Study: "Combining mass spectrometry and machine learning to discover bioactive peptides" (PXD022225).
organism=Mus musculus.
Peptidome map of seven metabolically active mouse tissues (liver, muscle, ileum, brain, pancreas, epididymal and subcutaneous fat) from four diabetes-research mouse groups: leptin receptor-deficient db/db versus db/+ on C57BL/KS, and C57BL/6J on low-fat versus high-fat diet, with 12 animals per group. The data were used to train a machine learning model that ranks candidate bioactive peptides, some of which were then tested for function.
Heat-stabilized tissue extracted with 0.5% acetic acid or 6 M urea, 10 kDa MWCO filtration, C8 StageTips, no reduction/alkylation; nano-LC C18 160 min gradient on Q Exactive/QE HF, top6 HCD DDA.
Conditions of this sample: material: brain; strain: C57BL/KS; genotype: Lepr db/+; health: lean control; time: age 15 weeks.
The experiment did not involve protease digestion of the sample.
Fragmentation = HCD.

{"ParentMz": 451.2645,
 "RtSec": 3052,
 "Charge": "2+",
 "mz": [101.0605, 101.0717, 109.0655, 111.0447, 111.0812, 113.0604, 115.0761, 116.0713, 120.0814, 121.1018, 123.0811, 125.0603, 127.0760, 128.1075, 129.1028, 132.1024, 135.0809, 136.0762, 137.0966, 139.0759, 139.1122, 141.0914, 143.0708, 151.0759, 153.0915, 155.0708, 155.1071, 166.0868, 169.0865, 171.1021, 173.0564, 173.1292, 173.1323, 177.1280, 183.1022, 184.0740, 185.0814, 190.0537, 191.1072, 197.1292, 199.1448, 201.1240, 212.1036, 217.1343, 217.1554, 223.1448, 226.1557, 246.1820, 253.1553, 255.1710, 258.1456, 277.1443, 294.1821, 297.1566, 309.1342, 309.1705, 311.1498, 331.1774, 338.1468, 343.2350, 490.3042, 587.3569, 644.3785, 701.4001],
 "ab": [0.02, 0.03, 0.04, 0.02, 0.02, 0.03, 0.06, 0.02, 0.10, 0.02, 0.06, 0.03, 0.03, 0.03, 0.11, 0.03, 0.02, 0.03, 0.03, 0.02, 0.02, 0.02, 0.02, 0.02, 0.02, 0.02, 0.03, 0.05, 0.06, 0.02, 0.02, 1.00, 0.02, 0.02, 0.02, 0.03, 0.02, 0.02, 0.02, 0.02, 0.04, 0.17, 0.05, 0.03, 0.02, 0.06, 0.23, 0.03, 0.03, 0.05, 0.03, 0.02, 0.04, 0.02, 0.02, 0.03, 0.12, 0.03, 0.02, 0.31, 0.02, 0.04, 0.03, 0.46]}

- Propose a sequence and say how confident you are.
  * SLGGPFPKV [0.99]

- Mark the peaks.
  y2 = 246.1820, y3 = 343.2350, y4 = 490.3042, y5 = 587.3569, y5++ = 294.1821, y6 = 644.3785, y7 = 701.4001, b2 = 201.1240, b3 = 258.1456, b4-H2O = 297.1566, a2 = 173.1292, internal-GGP = 212.1036, internal-PK = 226.1557, imm. F = 120.0814